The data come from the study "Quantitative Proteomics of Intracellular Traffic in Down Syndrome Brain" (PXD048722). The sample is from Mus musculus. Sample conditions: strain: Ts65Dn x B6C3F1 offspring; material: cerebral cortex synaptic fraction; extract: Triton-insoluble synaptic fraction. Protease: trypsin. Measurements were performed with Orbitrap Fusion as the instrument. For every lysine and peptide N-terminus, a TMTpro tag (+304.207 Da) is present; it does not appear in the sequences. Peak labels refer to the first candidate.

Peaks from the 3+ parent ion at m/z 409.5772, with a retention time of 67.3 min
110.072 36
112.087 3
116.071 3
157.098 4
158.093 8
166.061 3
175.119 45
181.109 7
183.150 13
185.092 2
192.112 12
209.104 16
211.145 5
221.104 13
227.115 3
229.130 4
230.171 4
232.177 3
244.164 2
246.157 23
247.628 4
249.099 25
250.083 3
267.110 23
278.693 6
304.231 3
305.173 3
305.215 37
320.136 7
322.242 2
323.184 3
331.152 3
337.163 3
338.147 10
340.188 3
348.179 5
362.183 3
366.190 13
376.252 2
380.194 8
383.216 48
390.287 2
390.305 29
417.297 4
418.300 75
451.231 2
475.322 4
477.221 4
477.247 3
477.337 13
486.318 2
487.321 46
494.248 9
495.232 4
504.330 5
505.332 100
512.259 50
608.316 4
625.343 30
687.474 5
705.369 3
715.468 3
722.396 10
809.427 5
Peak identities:
mz,ion
505.33,b2
418.30,b1
512.26,y4
383.22,y3
487.32,b2-H2O
175.12,y1
305.22,cleaved tag
110.07,immonium H
625.34,y5
390.31,a1
249.10,int EH-H2O
246.16,y2
267.11,int EH
209.10,int HA
366.19,y3-NH3
477.34,a2
183.15,int PL-CO
192.11,y3^2
722.40,y6
338.15,int EHA
494.25,y4-H2O
158.09,y1-NH3
380.19,int LEH
320.14,int EHA-H2O
181.11,int HA-CO
211.15,int PL
809.43,y7
687.47,a4
157.10,int SP-CO
495.23,y4-NH3
229.13,y2-NH3
247.63,y4-H2O^2
608.32,y5-NH3
340.19,int PLE
112.09,immonium R-NH3
477.25,int PLEH
715.47,b4
362.18,int LEH-H2O
705.37,y6-NH3
451.23,int LEHA
185.09,int SP
Match: LSPLEHAR, near certain
Theoretical neutral mass: 1225.7104 Da
Matched intensity: 90%
Bond coverage: 7 of 7
Source protein: Rho GTPase-activating protein 44 (Arhgap44, Q5SSM3)
Position in protein: 788-795
Order not fixed by the main ion series: none